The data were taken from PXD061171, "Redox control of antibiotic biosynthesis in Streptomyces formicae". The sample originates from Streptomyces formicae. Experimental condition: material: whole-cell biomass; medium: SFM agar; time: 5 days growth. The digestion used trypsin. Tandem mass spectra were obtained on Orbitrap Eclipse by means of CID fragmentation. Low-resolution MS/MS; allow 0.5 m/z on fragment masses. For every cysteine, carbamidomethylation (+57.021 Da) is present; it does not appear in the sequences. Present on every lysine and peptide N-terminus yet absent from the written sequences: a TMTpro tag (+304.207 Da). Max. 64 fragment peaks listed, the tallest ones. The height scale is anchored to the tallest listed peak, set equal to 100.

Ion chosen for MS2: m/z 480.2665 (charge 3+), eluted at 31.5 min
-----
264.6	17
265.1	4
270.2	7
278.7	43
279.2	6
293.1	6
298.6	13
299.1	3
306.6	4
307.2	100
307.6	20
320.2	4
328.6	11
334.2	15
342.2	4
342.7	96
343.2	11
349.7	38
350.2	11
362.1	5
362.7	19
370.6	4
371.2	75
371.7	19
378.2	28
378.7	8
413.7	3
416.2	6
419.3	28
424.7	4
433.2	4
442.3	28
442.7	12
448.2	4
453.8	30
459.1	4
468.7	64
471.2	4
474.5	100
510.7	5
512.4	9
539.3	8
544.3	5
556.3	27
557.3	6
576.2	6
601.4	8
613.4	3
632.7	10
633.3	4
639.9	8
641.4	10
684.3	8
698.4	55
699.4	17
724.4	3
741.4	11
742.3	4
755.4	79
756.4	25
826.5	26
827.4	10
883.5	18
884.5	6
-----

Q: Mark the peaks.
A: 416.2 [y3 +QLR], 544.3 [y4 +Q], 601.4 [y5 +G], 698.4 [y6 +P], 349.7 [y6 2+], 755.4 [y7 +G], 378.2 [y7 2+], 826.5 [y8 +A], 413.7 [y8 2+], 883.5 [y9 +G], 442.3 [y9 2+], 510.7 [y10 2+ +H], 419.3 [b1 +N], 556.3 [b2 +H], 278.7 [b2 2+], 613.4 [b3 +G], 307.2 [b3 2+], 684.3 [b4 +A], 342.7 [b4 2+], 741.4 [b5 +G], 371.2 [b5 2+], 512.4 [b8 2+ +PGQ], 632.7 [b10 2+ +QL], 539.3 [b2-NH3], 724.4 [b5-NH3], 362.7 [b5-NH3 2+ or b5-H2O 2+], 474.5 [precursor-H2O 3+], 557.3 [b2 M+1], 699.4 [y6 M+1], 742.3 [b5 M+1], 756.4 [y7 M+1], 827.4 [y8 M+1], 884.5 [y9 M+1]

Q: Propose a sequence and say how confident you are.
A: NHGAGPGQQLR, high, 99%

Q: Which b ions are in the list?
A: b1, b2, b3, b4, b5, b8 and b10.

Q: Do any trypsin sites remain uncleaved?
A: None.

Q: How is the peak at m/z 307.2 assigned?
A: m/z 307.2 is assigned as b3 2+, that is, the first 3 residues (NHG), charge 2+.

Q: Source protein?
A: Putative DeoR-family transcriptional regulator (KY5_5053, A0A291QED3), residues 279 to 289.